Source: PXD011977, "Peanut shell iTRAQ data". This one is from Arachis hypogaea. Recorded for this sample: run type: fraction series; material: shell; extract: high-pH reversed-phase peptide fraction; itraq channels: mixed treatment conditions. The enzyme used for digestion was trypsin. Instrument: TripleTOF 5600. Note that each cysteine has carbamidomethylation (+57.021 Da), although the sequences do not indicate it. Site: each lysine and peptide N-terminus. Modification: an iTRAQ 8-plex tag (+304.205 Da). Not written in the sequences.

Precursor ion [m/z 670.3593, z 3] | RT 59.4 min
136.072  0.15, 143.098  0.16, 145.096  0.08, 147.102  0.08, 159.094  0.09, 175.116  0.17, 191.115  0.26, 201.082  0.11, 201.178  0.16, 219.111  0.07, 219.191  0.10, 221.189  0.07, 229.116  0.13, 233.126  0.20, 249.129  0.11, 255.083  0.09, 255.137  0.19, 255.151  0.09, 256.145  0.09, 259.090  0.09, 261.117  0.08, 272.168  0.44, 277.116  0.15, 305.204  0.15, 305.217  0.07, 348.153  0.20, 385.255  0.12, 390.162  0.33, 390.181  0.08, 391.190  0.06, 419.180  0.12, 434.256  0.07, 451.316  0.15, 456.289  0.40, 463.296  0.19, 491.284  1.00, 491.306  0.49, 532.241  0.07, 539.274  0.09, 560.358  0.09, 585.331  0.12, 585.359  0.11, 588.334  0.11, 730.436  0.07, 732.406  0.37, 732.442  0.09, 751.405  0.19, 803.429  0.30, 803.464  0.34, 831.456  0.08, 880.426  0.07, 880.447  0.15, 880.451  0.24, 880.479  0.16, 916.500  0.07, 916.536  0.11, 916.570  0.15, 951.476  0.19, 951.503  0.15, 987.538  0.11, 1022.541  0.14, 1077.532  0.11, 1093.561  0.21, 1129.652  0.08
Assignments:
491.284  b1
272.168  y2
456.289  y4
732.406  y6
390.162  PYE internal
803.429  y7
191.115  AF-CO internal
880.451  b4
1093.561  b7
348.153  AFE internal
463.296  a1
951.476  b5
751.405  b3
175.116  y1
136.072  imm(Y)
277.116  FE internal
1022.541  b6
585.331  y5
385.255  y3
916.536  y8
588.334  b2
987.538  y9
159.094  imm(W)
560.358  a2
1129.652  y11
219.111  AF internal
532.241  PYEAA internal
Candidates, best first: {"WPYEAAAIAFEAIPR": "near certain, 99%"}
Modified residues: only the fixed ones | Precursor mass error: -8.2 ppm | Intensity explained: 56% | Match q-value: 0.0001